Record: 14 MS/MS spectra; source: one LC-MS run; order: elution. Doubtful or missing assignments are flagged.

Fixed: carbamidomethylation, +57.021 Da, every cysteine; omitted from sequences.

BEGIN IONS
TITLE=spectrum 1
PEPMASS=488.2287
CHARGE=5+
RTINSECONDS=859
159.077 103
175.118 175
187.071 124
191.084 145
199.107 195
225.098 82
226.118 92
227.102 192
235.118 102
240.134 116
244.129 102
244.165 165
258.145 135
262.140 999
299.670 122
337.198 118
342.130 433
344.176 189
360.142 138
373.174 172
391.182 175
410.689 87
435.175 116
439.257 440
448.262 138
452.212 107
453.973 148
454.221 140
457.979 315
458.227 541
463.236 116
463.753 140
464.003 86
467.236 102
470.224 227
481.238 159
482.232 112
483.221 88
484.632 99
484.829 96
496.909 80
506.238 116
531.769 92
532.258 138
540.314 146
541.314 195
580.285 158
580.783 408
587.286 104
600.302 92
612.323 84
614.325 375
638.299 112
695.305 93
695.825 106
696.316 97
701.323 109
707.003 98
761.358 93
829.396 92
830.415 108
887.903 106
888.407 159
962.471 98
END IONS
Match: ESLSHEEHPHSHPLYGHGVCK
Conf.: 90%
Modifications: only the fixed ones
Matched intensity: 9%
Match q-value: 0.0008
Neutral mass: 2436.107 Da
Stretches of unproven order: E1-H8, P9-H12, Y15-G16, G18-K21
Ions assigned: 344.176 -> y9^3+; 463.236 -> y4; 467.236 -> y8^2+; 484.632 -> p-H2O^5+; 484.829 -> p-NH3^5+; 695.305 -> b12-H2O^2+; 600.302 -> y5; 410.689 -> y7^2+; 496.909 -> y13^3+

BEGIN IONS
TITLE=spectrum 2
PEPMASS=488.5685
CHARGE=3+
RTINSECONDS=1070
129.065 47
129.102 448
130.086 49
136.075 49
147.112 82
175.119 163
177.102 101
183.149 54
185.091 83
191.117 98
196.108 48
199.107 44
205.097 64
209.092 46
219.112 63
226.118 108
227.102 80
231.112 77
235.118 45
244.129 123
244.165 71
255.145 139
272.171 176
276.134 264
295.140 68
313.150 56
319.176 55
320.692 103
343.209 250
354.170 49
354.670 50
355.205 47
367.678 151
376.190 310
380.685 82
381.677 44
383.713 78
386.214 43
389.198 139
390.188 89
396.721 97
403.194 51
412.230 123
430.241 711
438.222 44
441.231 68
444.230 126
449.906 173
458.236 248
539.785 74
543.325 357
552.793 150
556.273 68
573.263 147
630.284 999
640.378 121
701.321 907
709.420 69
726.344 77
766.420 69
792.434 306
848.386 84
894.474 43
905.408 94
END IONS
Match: KDPSQTS(+79.97)PLGTPR
Conf.: 80%
Could also be: KDPSQT(+79.97)SPLGTPR (20%)
Localization is not certain.
Neutral mass: 1462.684 Da
Ions assigned (top candidate): 430.241 -> y4; 543.325 -> y5; 272.171 -> y2; 175.119 -> y1; 255.145 -> y2-NH3; 244.129 -> b2; 412.230 -> y4-H2O; 640.378 -> y6; 226.118 -> b2-H2O; 320.692 -> y6^2+; 227.102 -> b2-NH3; 726.344 -> b7-H3PO4; 556.273 -> b5; 295.140 -> internal PSQ-H2O; 313.150 -> internal PSQ; 355.205 -> y3-H2O

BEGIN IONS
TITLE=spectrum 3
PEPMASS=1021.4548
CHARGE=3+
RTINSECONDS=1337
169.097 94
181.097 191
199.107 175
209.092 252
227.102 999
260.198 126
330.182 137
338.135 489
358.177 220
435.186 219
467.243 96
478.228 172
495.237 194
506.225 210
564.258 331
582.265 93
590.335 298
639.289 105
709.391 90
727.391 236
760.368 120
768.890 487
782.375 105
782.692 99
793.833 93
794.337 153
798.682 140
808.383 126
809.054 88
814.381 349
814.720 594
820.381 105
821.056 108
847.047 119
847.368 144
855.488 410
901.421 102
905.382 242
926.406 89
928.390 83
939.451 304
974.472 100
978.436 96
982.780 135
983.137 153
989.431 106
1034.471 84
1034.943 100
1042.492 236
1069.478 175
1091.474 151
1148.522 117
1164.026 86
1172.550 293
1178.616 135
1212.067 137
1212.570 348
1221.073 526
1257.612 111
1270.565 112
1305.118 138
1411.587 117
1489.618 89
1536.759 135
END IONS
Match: EPEPAPPYHS(+79.97)PEDSRDHADKHGCIIK
Conf.: 90%
Modifications: phosphorylation on S10
Matched intensity: 52%
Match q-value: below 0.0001
Neutral mass: 3061.343 Da
Stretches of unproven order: E3-Y8, H9-S10, P11-D13, S14-D16, H17-D19, G22-I24, I25-K26
Ions assigned: 227.102 -> b2; 1221.073 -> y21-H3PO4^2+; 338.135 -> b3-H2O; 768.890 -> y13^2+; 855.488 -> y7; 939.451 -> y16^2+; 590.335 -> y5; 1172.550 -> y20-H3PO4^2+; 209.092 -> b2-H2O; 727.391 -> y6; 1042.492 -> y18-H3PO4^2+; 358.177 -> internal PPY; 435.186 -> b4-H2O; 506.225 -> b5-H2O; 495.237 -> internal PPYH; 199.107 -> a2; 1091.474 -> y18^2+; 1305.118 -> y23-H3PO4^2+; 1178.616 -> y10; 1536.759 -> y13; 260.198 -> y2; 760.368 -> y13-NH3^2+; 978.436 -> y25^3+; 169.097 -> internal PA

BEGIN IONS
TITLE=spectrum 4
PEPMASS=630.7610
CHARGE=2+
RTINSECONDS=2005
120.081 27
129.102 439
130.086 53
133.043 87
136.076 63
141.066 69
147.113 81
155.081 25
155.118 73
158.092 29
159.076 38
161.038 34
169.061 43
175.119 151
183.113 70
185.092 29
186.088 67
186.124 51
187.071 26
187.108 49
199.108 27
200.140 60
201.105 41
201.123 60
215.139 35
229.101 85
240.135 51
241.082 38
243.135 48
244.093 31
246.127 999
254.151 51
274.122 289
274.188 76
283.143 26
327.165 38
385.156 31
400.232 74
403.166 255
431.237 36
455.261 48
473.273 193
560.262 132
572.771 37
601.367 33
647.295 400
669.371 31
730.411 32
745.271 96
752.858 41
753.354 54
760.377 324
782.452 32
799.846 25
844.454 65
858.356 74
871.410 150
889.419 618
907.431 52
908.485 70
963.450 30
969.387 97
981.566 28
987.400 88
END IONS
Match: CIELSCGS(+79.97)VR
Conf.: 98%
Modifications: phosphorylation on S8
Matched intensity: 61%
Neutral mass: 1259.507 Da
Stretches of unproven order: C1-I2, S5-S8
Ions assigned: 246.127 -> a2; 889.419 -> y8-H3PO4; 647.295 -> y6-H3PO4; 760.377 -> y7-H3PO4; 274.122 -> b2; 403.166 -> b3; 175.119 -> y1; 560.262 -> y5-H3PO4; 969.387 -> y8-H2O; 745.271 -> y6; 987.400 -> y8; 133.043 -> a1; 274.188 -> y2; 400.232 -> y4-H3PO4; 858.356 -> y7; 183.113 -> internal LS-H2O; 201.123 -> internal LS; 243.135 -> internal IE; 215.139 -> internal IE-CO; 385.156 -> b3-H2O; 158.092 -> y1-NH3

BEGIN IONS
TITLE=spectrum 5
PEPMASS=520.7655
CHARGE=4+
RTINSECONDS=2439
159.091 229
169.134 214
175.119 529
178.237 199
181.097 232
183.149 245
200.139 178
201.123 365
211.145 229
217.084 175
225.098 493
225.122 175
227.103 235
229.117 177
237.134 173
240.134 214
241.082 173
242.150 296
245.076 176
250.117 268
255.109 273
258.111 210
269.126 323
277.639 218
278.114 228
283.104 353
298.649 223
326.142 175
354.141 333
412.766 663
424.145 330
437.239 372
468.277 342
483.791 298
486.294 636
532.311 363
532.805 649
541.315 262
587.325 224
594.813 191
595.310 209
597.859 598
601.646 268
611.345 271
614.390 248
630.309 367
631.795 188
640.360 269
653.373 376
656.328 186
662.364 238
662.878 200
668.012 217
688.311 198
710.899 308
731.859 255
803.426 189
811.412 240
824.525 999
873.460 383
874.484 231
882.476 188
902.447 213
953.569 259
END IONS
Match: NYKSS(+79.97)PEIQEPIKPLEK
Conf.: 85%
Could also be: NYKS(+79.97)SPEIQEPIKPLEK (10%)
Localization is not certain.
Modifications: phosphorylation on S5
Matched intensity: 35%
Neutral mass: 2079.033 Da
Stretches of unproven order: N1-Y2, K3-S5, P6-E7, P11-I12, P14-K17
Ions assigned (top candidate): 824.525 -> y7; 412.766 -> y7^2+; 532.805 -> y9-NH3^2+; 486.294 -> y4; 597.859 -> y10^2+; 653.373 -> y11-H2O^2+; 532.311 -> y9-H2O^2+; 468.277 -> y4-H2O; 710.899 -> y12^2+; 250.117 -> a2; 601.646 -> y15^3+; 541.315 -> y9^2+; 953.569 -> y8; 614.390 -> y5; 278.114 -> b2

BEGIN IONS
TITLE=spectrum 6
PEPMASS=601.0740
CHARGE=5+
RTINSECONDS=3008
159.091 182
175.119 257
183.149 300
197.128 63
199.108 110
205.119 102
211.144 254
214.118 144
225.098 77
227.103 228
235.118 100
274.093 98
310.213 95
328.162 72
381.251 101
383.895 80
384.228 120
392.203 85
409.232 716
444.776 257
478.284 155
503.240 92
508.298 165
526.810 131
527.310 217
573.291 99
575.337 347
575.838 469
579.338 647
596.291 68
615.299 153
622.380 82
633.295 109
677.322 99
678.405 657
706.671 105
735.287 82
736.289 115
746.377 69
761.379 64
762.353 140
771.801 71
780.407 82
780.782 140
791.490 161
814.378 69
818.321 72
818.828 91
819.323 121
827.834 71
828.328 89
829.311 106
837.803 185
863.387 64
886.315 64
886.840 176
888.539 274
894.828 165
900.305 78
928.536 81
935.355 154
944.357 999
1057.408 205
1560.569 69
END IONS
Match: VNNPDHSTYHDFDDDDPEPLVAVPHR
Conf.: 90%
Modifications: none
Matched intensity: 58%
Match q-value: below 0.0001
Neutral mass: 3000.334 Da
Stretches of unproven order: V1-N2, P4-D15, P17-E18, P24-H25
Ions assigned: 944.357 -> b16^2+; 409.232 -> y3; 678.405 -> y6; 579.338 -> y5; 183.149 -> internal PL-CO; 888.539 -> y8; 175.119 -> y1; 444.776 -> y8^2+; 211.144 -> internal PL; 227.103 -> internal PE; 1057.408 -> b18^2+; 886.840 -> b15^2+; 508.298 -> y4; 791.490 -> y7; 935.355 -> b16-H2O^2+; 214.118 -> b2; 199.108 -> internal PE-CO; 205.119 -> y3^2+; 381.251 -> internal PLVA; 235.118 -> internal PH; 310.213 -> internal PLV; 392.203 -> y3-NH3; 225.098 -> internal HS; 328.162 -> b3; 197.128 -> internal VP

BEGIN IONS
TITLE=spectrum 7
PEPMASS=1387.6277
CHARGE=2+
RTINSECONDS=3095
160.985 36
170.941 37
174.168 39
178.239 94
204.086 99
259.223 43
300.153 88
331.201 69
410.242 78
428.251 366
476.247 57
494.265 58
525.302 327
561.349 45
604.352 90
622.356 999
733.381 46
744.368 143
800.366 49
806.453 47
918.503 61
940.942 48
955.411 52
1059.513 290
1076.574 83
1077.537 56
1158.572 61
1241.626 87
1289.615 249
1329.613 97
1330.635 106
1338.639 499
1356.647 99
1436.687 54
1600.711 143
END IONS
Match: FPVREDLSDVT(+79.97)DEDTGPAQPPPPSK
Conf.: 90%
Modifications: phosphorylation on T11
Matched intensity: 73%
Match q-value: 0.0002
Neutral mass: 2773.241 Da
Stretches of unproven order: F1-D6, L7-D9, T11-D14, T15-G16, P17-Q19, P23-K25
Ions assigned: 622.356 -> y6; 1338.639 -> p-H3PO4^2+; 428.251 -> y4; 525.302 -> y5; 1059.513 -> b9; 744.368 -> b6; 1600.711 -> b14-H3PO4; 1356.647 -> b12-H3PO4; 604.352 -> y6-H2O; 1241.626 -> b11-H3PO4; 1076.574 -> y11; 410.242 -> y4-H2O; 331.201 -> y3; 1158.572 -> b10; 918.503 -> y9; 476.247 -> internal PPPPS; 733.381 -> y7-NH3

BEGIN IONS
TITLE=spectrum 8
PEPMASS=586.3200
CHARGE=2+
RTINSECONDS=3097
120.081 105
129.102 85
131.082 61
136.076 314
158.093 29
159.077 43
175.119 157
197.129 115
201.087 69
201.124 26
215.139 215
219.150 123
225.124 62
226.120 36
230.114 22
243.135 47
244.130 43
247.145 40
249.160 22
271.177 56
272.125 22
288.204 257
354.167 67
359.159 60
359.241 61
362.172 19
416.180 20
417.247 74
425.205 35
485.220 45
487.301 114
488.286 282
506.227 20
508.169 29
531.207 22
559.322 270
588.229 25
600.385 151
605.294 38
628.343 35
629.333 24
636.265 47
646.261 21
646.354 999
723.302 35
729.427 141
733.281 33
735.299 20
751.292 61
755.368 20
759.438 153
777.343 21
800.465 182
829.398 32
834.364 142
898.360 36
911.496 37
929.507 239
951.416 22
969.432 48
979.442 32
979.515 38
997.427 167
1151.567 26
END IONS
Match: EIEAEIQALR
Conf.: 99%
Modifications: none
Matched intensity: 32%
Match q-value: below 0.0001
Neutral mass: 1170.625 Da
Stretches of unproven order: E1-I2
Ions assigned: 288.204 -> y2; 929.507 -> y8; 215.139 -> a2; 800.465 -> y7; 175.119 -> y1; 600.385 -> y5; 729.427 -> y6; 487.301 -> y4; 354.167 -> b3-H2O; 225.124 -> b2-H2O; 359.241 -> y3; 271.177 -> y2-NH3; 243.135 -> b2; 979.515 -> b9-H2O; 911.496 -> y8-H2O; 425.205 -> b4-H2O; 158.093 -> y1-NH3

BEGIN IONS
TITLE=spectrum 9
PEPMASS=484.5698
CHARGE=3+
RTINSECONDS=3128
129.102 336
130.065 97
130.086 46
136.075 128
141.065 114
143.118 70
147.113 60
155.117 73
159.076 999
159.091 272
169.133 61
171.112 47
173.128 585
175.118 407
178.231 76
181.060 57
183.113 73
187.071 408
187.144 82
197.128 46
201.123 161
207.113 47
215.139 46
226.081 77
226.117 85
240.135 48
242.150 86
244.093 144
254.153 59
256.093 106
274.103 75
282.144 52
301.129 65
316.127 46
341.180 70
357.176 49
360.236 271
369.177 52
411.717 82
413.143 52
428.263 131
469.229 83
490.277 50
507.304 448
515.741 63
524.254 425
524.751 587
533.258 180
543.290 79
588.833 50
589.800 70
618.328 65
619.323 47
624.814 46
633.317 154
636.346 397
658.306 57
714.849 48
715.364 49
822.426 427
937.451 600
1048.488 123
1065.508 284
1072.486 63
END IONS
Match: DASLQDWEFGKR
Conf.: 99%
Modifications: none
Matched intensity: 76%
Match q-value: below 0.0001
Neutral mass: 1450.688 Da
Stretches of unproven order: D1-A2, G10-K11
Ions assigned: 159.076 -> a2; 937.451 -> y7; 524.751 -> y8-NH3^2+; 173.128 -> internal SL-CO; 507.304 -> y4; 822.426 -> y6; 524.254 -> y8-H2O^2+; 187.071 -> b2; 175.118 -> y1; 636.346 -> y5; 1065.508 -> y8; 159.091 -> imm W; 360.236 -> y3; 533.258 -> y8^2+; 201.123 -> internal SL; 633.317 -> y10^2+; 244.093 -> internal QD; 1048.488 -> y8-NH3; 256.093 -> b3-H2O; 242.150 -> internal LQ; 469.229 -> y7^2+; 411.717 -> y6^2+; 274.103 -> b3; 183.113 -> internal SL-H2O; 589.800 -> y9^2+; 254.153 -> y4^2+; 369.177 -> b4-H2O; 490.277 -> y4-NH3; 357.176 -> internal LQD; 619.323 -> y5-NH3; 316.127 -> internal WE

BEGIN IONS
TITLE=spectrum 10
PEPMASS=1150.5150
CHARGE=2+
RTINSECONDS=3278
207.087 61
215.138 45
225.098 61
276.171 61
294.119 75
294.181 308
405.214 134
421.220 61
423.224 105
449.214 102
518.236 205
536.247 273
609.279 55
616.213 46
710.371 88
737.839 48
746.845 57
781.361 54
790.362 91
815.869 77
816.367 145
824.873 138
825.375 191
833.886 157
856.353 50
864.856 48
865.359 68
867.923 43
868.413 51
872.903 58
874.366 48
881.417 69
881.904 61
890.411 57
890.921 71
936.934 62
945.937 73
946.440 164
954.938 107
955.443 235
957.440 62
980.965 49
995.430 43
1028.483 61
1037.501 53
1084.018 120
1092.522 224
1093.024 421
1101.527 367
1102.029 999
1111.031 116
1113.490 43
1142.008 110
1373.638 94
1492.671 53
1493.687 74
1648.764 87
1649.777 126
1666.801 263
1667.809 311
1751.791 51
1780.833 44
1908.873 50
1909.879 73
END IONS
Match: ELSHS(+79.97)PPRENSFESSLEFK
Conf.: 95%
Modifications: phosphorylation on S5
Matched intensity: 41%
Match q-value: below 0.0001
Neutral mass: 2299.015 Da
Stretches of unproven order: E1-S5, P6-E13, S14-L16, F18-K19
Ions assigned: 1101.527 -> p-H3PO4^2+; 1667.809 -> y14 isotope; 294.181 -> y2; 536.247 -> b5-H3PO4; 1666.801 -> y14; 955.443 -> b17-H3PO4^2+ isotope; 405.214 -> y3-H2O; 1649.777 -> y14-NH3; 1142.008 -> p-NH3^2+; 954.938 -> b17-H3PO4^2+; 423.224 -> y3; 449.214 -> b4-H2O; 790.362 -> b14-H3PO4^2+; 710.371 -> y6; 1493.687 -> b13-H3PO4 isotope; 1909.879 -> b17-H3PO4 isotope; 276.171 -> y2-H2O; 746.845 -> b13-H3PO4^2+; 890.411 -> b16-H3PO4^2+; 1492.671 -> b13-H3PO4; 868.413 -> y15-H3PO4^2+; 1908.873 -> b17-H3PO4; 616.213 -> b5-H2O; 215.138 -> a2

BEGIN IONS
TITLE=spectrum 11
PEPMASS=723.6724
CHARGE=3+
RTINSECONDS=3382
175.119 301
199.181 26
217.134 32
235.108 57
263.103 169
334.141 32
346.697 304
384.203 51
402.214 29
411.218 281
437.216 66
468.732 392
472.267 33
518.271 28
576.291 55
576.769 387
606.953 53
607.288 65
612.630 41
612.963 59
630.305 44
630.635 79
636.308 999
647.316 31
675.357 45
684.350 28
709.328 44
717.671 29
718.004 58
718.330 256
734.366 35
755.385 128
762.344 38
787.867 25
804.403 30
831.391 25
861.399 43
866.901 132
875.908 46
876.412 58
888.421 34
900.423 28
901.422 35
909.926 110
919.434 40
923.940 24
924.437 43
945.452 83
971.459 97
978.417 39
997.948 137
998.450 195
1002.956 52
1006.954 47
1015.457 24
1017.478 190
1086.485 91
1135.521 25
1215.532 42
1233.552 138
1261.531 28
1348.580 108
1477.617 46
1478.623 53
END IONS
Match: FDAPFRPADTDDEVRFDR
Conf.: 99%
Modifications: none
Matched intensity: 81%
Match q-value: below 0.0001
Neutral mass: 2167.995 Da
Stretches of unproven order: F1-D2, P4-R6, P7-D9, T10-D11, V14-R15, F16-D17
Ions assigned: 636.308 -> y16^3+; 468.732 -> y7^2+; 576.769 -> y9^2+; 346.697 -> y5^2+; 175.119 -> y1; 411.218 -> y6^2+; 718.330 -> y12^2+; 998.450 -> b17^2+ isotope; 1017.478 -> b9; 263.103 -> b2; 1233.552 -> b11; 997.948 -> b17^2+; 866.901 -> b15^2+; 909.926 -> y15-NH3^2+; 1348.580 -> b12; 945.452 -> y16-NH3^2+; 437.216 -> y3; 612.963 -> y15^3+ isotope; 718.004 -> p-NH3^3+; 235.108 -> a2; 576.291 -> y4-NH3; 1478.623 -> b13 isotope; 1002.956 -> y17-NH3^2+; 1477.617 -> b13; 675.357 -> y5-NH3; 709.328 -> y12-H2O^2+; 861.399 -> y14-NH3^2+; 1215.532 -> b11-H2O; 612.630 -> y15^3+; 919.434 -> y7-NH3; 734.366 -> b6; 472.267 -> internal APFR; 334.141 -> b3; 804.403 -> y6-NH3; 402.214 -> y6-H2O^2+; 717.671 -> p-H2O^3+; 518.271 -> internal VRFD; 684.350 -> internal PFRPAD; 787.867 -> y13-NH3^2+

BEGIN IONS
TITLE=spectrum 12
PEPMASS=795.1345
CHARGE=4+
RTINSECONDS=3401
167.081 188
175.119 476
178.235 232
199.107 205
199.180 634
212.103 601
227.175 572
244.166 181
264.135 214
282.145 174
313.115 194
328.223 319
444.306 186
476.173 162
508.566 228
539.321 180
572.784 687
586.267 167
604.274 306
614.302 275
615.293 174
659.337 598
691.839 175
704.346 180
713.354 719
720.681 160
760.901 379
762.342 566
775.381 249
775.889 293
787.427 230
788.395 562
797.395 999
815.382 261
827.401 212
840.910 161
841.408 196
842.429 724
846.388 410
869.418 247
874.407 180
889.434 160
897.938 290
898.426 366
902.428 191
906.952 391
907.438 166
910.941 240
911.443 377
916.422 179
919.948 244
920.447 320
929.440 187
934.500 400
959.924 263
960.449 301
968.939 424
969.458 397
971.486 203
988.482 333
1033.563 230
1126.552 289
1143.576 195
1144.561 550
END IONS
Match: LLTPNPGYGTQVGTSPAPTT(+79.97)PTEEEDLRR
Conf.: 90%
Modifications: phosphorylation on T20
Matched intensity: 49%
Neutral mass: 3176.509 Da
Stretches of unproven order: P4-N5, P6-V12, G13-S15, P16-A17, P18-T20, P21-D26, L27-R28
Ions assigned: 797.395 -> y14-H3PO4^2+; 713.354 -> y12-H3PO4^2+; 572.784 -> y9^2+; 199.180 -> a2; 212.103 -> internal PN; 227.175 -> b2; 762.342 -> y12^2+; 1144.561 -> y9; 175.119 -> y1; 968.939 -> y17^2+; 846.388 -> y14^2+; 920.447 -> y17-H3PO4^2+ isotope; 328.223 -> b3; 604.274 -> internal PGYGTQ; 1126.552 -> y9-H2O; 614.302 -> y10-H3PO4^2+; 959.924 -> y17-H2O^2+; 919.948 -> y17-H3PO4^2+; 508.566 -> y12^3+; 199.107 -> internal TP; 841.408 -> y15-H3PO4^2+ isotope; 929.440 -> y7-NH3; 444.306 -> y3; 539.321 -> b5; 586.267 -> internal PNPGYG; 840.910 -> y15-H3PO4^2+

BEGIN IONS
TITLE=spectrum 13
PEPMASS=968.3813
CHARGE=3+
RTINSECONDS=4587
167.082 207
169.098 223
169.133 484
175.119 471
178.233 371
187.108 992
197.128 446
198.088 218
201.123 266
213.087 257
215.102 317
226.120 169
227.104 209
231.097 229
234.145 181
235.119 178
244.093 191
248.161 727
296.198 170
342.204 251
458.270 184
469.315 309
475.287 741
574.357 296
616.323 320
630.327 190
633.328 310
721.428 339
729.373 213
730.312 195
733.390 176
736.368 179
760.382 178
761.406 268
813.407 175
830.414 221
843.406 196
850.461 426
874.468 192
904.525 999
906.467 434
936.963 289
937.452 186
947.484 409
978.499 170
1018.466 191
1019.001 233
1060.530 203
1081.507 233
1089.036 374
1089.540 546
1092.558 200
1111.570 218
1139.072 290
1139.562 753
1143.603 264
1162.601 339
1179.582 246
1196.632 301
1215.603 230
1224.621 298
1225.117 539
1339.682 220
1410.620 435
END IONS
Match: DVMS(+79.97)DETNNEETES(+79.97)PSQEFVNITK
Conf.: 40%
Could also be: DVMSDET(+79.97)NNEETES(+79.97)PSQEFVNITK (25%); DVMSDETNNEET(+79.97)ES(+79.97)PSQEFVNITK (20%)
Localization is not certain.
Neutral mass: 2902.122 Da
Ions assigned (top candidate): 187.108 -> a2; 475.287 -> y4; 248.161 -> y2; 850.461 -> y7; 721.428 -> y6; 1162.601 -> y10; 616.323 -> y11-H3PO4^2+; 215.102 -> b2; 574.357 -> y5; 458.270 -> y4-NH3

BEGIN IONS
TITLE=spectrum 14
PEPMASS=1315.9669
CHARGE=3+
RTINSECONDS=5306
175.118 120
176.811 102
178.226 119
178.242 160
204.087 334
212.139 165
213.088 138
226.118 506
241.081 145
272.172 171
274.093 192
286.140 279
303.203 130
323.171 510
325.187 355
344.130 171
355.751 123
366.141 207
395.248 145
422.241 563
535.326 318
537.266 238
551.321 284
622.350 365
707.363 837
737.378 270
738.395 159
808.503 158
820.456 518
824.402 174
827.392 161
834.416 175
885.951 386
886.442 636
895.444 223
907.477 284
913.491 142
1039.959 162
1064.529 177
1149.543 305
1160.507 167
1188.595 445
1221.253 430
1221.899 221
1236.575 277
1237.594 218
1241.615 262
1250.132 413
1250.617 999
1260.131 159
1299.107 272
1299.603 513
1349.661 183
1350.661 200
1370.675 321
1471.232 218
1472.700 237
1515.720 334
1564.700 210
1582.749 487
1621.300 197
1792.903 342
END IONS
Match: GIDPPQVLSPDMVPPSERGT(+79.97)PIPDSSSTLASGEFTGVK
Conf.: 55%
Could also be: GIDPPQVLSPDMVPPS(+79.97)ERGTPIPDSSSTLASGEFTGVK (30%)
Localization is not certain.
Neutral mass: 3944.879 Da
Ions assigned (top candidate): 1250.617 -> b12; 707.363 -> b7; 422.241 -> internal PPQV; 820.456 -> b8; 1299.603 -> y25^2+ isotope; 323.171 -> internal PPQ; 1582.749 -> y16; 1250.132 -> y25-H3PO4^2+; 622.350 -> internal PPQVLS; 325.187 -> internal PQV; 1792.903 -> y18; 1370.675 -> y14; 1149.543 -> y22-H2O^2+; 551.321 -> y5; 907.477 -> b9; 286.140 -> b3; 1299.107 -> y25^2+; 737.378 -> y7; 895.444 -> y9; 1471.232 -> y29-H3PO4^2+; 1350.661 -> b13 isotope; 1349.661 -> b13; 824.402 -> y8; 303.203 -> y3

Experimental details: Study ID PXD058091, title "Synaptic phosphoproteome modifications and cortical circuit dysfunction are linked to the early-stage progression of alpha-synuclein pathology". Derived from Mus musculus. Sample details: strain: C57; material: sensorimotor cortex homogenate; treatment: alpha-synuclein preformed fibrils; time: 3 months post-injection; extract: phosphopeptide enrichment (PolyMAC). The digesting enzyme was trypsin. Instrument: Orbitrap Fusion Lumos; fragmentation: HCD.